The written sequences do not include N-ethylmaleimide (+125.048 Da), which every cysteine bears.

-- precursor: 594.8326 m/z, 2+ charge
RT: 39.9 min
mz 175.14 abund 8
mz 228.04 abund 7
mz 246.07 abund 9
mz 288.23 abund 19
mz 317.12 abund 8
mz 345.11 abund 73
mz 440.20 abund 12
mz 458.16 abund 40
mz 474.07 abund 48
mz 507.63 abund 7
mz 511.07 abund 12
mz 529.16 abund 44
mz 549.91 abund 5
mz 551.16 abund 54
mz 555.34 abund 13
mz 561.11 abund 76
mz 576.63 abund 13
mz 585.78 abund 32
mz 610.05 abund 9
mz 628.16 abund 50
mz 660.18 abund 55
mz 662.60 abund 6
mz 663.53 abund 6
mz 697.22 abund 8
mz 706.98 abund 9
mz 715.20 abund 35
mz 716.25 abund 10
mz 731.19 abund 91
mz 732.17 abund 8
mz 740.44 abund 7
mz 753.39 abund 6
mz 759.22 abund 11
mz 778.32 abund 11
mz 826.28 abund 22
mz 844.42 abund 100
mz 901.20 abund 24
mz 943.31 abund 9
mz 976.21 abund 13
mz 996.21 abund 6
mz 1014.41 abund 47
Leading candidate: SSAVIAVSEGIR - 0.99
PTMs: none
Monoisotopic mass: 1187.6510 Da
Mass error: -0.3 ppm
Explained intensity: 90%
Cleavages seen: 9 of 11
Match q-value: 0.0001
Measured neutral mass: 1187.651 Da
Peak assignments:
mz,ion
175.14,y1 or b2
228.04,b3-H2O
246.07,b3
288.23,y2
317.12,a4
345.11,y3 or b4
440.20,b5-H2O
458.16,b5
474.07,y4
507.63,y10^2
511.07,b6-H2O
529.16,b6
551.16,y11^2
561.11,y5
585.78,p-H2O^2
610.05,b7-H2O
628.16,b7
660.18,y6
697.22,b8-H2O
715.20,b8
716.25,b8 M+1
731.19,y7
732.17,y7 M+1
826.28,b9-H2O or y8-H2O
844.42,y8
901.20,b10
943.31,y9
1014.41,y10

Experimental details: Enzyme: trypsin. Instrument: Orbitrap Fusion Lumos (fragmentation by CID). Fragments were measured at unit resolution, so match them within 0.5 m/z.